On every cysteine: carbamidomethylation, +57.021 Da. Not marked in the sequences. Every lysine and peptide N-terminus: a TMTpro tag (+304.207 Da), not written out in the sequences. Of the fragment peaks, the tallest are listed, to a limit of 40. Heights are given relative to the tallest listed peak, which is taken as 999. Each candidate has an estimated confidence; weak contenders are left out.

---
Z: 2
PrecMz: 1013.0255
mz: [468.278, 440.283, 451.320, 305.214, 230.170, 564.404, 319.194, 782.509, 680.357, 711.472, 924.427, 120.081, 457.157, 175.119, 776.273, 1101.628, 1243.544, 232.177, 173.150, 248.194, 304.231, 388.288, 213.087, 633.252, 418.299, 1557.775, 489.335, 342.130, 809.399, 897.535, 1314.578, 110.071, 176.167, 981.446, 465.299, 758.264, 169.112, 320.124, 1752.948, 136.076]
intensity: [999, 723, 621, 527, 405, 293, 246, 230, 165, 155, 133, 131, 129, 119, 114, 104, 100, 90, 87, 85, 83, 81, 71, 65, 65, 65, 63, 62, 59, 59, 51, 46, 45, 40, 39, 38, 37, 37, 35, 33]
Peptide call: YPDEN(+0.98)GFDAFLK
ID confidence: very strong
Molecular formula: C82[13C]14H139N15[15N]4O28
Theoretical neutral mass: 2024.0388 Da
Intensity explained: 73%
Backbone bonds with an ion: 10 of 11
Taxon: Homo sapiens
Identified fragments:
120.081: Imm-F
136.076: Imm-Y
213.087: int PD
305.214: whole tag
320.124: int N(+0.98)GF
342.130: int PDE
440.283: a1
451.320: y1
457.157: int PDEN(+0.98)
468.278: b1
564.404: y2
680.357: b3
711.472: y3
782.509: y4
809.399: b4
897.535: y5
924.427: b5
981.446: b6
1101.628: y7
1243.544: b8
1314.578: b9
1557.775: y11

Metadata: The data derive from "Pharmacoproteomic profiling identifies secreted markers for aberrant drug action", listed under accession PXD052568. Origin (species): Homo sapiens. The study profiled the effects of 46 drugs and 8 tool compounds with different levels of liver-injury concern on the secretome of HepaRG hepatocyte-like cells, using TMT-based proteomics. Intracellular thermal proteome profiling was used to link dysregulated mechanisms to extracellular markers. The protease used was trypsin.